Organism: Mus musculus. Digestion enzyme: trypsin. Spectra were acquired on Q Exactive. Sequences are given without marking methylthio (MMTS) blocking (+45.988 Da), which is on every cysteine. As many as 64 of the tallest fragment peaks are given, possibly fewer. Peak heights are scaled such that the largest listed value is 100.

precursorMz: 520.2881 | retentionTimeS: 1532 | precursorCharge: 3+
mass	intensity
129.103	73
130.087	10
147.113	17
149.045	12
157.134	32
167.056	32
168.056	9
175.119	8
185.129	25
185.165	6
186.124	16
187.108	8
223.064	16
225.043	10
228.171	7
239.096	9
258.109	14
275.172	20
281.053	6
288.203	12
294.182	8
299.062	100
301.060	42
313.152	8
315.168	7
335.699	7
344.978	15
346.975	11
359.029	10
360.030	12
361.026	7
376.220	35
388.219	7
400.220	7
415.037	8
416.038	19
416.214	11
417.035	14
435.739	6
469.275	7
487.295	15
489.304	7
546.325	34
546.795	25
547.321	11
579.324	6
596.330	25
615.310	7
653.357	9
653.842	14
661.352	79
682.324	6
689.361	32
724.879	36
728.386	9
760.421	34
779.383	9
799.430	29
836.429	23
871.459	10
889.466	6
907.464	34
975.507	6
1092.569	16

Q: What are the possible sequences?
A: VKASTPSQVN[+0.9840]GITGAK, probability 99%

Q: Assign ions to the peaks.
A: 129.10 y1-H2O; 130.09 y1-NH3; 147.11 y1; 228.17 b2; 275.17 y3; 313.15 internal PSQ; 315.17 internal SQV; 376.22 y4; 388.22 internal KAST; 400.22 b8²⁺; 435.74 y9-H2O²⁺; 469.28 b5-H2O; 489.30 y5; 546.33 y6; 653.36 b7-H2O; 661.35 y7; 760.42 y8; 799.43 b8; 871.46 y9-NH3; 975.51 y10